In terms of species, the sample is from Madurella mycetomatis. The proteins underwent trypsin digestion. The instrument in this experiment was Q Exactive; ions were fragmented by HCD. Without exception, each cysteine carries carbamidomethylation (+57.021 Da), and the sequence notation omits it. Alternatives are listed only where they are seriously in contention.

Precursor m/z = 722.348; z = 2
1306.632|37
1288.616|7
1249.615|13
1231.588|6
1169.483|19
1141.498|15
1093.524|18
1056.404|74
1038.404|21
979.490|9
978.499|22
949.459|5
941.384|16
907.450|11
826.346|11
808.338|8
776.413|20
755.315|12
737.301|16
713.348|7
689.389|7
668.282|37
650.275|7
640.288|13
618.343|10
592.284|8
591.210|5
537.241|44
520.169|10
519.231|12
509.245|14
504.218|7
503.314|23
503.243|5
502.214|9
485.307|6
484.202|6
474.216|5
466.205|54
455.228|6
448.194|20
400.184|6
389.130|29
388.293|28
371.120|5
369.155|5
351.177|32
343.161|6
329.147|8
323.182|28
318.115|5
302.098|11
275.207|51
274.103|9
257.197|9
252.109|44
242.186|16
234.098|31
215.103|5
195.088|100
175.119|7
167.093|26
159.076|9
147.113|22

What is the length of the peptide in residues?
A total of 14 residues.

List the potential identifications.
HGGVDAMSADDLKK (secure, 99%)

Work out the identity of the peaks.
147.11,y1
275.21,y2
388.29,y3
503.31,y4
618.34,y5
689.39,y6
776.41,y7
907.45,y8
978.50,y9
1093.52,y10
1249.62,y12
1306.63,y13
195.09,b2
252.11,b3
351.18,b4
466.21,b5
537.24,b6
668.28,b7
755.32,b8
826.35,b9
941.38,b10
1056.40,b11
1169.48,b12
257.20,y2-H2O
485.31,y4-H2O
1231.59,y12-H2O
1288.62,y13-H2O
234.10,b3-H2O
448.19,b5-H2O
519.23,b6-H2O
650.28,b7-H2O
737.30,b8-H2O
369.16,b8-H2O²⁺
808.34,b9-H2O
1038.40,b11-H2O
640.29,b13-H2O²⁺
167.09,a2
323.18,a4
509.25,a6
1141.50,a12
713.35,parent-H2O²⁺
159.08,internal-SA
215.10,internal-VD
242.19,internal-LK
274.10,internal-SAD
302.10,internal-ADD
329.15,internal-GGVD
343.16,internal-GVDA
389.13,internal-SADD

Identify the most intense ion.
The ion b2 gives the peak at m/z 195.088; it corresponds to the first 2 residues (HG), charge 1+.

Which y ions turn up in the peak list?
y1, y2, y3, y4, y5, y6, y7, y8, y9, y10, y12 and y13.

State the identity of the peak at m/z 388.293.
What appears at m/z 388.293 is y3, namely the last 3 residues (LKK), charge 1+.

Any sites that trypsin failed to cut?
Yes, 1; the enzyme did not cut after K13.